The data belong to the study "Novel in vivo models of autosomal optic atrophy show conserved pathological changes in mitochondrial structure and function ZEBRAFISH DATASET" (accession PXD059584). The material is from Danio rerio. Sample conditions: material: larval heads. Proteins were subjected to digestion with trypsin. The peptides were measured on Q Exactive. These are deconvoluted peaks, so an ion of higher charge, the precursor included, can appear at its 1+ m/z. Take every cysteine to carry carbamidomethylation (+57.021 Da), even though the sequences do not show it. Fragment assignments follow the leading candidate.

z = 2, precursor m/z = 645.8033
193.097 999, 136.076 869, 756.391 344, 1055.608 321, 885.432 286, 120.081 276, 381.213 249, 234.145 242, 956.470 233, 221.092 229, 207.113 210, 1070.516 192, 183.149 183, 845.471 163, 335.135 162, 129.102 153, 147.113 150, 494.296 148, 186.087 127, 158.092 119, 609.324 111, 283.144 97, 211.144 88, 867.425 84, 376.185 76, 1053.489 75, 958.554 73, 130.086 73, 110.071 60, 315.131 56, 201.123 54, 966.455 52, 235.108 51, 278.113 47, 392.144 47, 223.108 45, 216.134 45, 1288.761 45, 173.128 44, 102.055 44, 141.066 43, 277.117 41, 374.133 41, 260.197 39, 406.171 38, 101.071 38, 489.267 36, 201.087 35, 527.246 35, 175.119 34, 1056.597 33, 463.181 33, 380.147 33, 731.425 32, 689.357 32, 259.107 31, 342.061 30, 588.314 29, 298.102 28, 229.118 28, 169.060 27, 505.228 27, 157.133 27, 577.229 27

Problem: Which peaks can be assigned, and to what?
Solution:
m/z 147.113: y1+ +K
m/z 234.145: y2+ +S
m/z 381.213: y3+ +F
m/z 494.296: y4+ +L
m/z 609.324: y5+ +D
m/z 756.391: y6+ +F
m/z 885.432: y7+ +E
m/z 956.470: y8+ +A
m/z 1070.516: y9+ +N
m/z 221.092: b2+ +GY
m/z 335.135: b3+ +N
m/z 406.171: b4+ +A
m/z 129.102: y1-H2O+
m/z 130.086: y1-NH3+
m/z 216.134: y2-H2O+
m/z 867.425: y7-H2O+
m/z 1053.489: y9-NH3+
m/z 527.246: y9-NH3++
m/z 193.097: a2+
m/z 158.092: NA-CO internal
m/z 186.087: NA internal
m/z 201.087: AE internal
m/z 201.123: DL-CO internal
m/z 207.113: FS-CO internal
m/z 229.118: DL internal
m/z 235.108: FS internal
m/z 259.107: EF-H2O internal
m/z 277.117: EF internal
m/z 278.113: YN internal
m/z 315.131: NAE internal
m/z 374.133: EFD-H2O internal
m/z 376.185: FDL internal
m/z 392.144: EFD internal
m/z 463.181: AEFD internal
m/z 505.228: EFDL internal
m/z 102.055: imm. E
m/z 120.081: imm. F
m/z 136.076: imm. Y

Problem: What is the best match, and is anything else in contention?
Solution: GYNAEFDLFSK [0.99]